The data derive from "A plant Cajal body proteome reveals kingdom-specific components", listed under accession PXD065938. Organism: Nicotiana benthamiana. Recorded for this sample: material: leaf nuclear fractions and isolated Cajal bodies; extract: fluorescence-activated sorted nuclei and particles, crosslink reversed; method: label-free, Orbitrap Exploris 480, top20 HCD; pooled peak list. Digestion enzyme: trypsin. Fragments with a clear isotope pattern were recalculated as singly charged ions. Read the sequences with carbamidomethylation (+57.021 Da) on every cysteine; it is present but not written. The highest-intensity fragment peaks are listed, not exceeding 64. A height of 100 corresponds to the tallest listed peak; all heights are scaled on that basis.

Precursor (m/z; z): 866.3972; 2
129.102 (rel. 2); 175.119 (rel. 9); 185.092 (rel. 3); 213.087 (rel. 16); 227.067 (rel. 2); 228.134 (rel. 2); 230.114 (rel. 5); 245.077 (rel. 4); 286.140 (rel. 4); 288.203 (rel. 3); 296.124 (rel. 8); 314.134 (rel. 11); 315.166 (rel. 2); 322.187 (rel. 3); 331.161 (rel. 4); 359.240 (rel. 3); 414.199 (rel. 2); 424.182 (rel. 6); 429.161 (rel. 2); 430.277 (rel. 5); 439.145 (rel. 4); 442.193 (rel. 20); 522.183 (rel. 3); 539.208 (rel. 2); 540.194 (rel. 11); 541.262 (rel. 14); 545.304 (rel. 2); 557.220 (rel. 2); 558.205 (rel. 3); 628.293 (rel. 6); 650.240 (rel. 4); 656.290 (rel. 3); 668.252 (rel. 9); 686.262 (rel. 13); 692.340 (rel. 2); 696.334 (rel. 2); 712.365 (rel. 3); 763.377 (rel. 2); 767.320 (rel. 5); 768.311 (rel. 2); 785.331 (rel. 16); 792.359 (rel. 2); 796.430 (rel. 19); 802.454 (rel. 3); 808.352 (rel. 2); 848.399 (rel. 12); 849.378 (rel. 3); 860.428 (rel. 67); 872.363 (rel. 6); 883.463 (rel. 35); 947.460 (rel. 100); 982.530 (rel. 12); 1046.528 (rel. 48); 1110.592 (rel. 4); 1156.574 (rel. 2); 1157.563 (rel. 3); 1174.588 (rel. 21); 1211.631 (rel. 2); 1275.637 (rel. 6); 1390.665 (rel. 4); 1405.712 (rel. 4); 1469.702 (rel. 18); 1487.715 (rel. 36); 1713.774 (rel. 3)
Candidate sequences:
1. EDPDTQVSPAM(ox)DAALR - 99%
Mods: oxidation on M11 | Molecular formula: C70H114N20O29S | Monoisotopic mass: 1730.7781 Da | Mass error: +1.0 ppm | Explained intensity: 88% | Bonds covered: 14 of 15 | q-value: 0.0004 | Protein match: Poly(RC)-binding protein 2-like (LOC104235671, A0A1U7XDQ3) | Observed mass: 1730.780 Da
Fragment annotation:
* 175.119 = y_1
* 288.203 = y_2
* 359.240 = y_3
* 430.277 = y_4
* 545.304 = y_5
* 692.340 = y_6
* 763.377 = y_7
* 860.428 = y_8
* 947.460 = y_9
* 1046.528 = y_10
* 1174.588 = y_11
* 1275.637 = y_12
* 1390.665 = y_13
* 1487.715 = y_14
* 245.077 = b_2
* 558.205 = b_5
* 686.262 = b_6
* 785.331 = b_7
* 872.363 = b_8
* 796.430 = y_8-CH4SO
* 883.463 = y_9-CH4SO
* 982.530 = y_10-CH4SO
* 1110.592 = y_11-CH4SO
* 1156.574 = y_11-H2O
* 1157.563 = y_11-NH3
* 1211.631 = y_12-CH4SO
* 1469.702 = y_14-H2O
* 227.067 = b_2-H2O
* 439.145 = b_4-H2O
* 540.194 = b_5-H2O
* 668.252 = b_6-H2O
* 767.320 = b_7-H2O
* 768.311 = b_7-NH3
* 314.134 = a_3
* 185.092 = int SP
* 213.087 = int DP
* 228.134 = int QV
* 230.114 = int TQ
* 315.166 = int QVS
* 429.161 = int DPDT
* 442.193 = int PDTQ
* 541.262 = int PDTQV
* 628.293 = int PDTQVS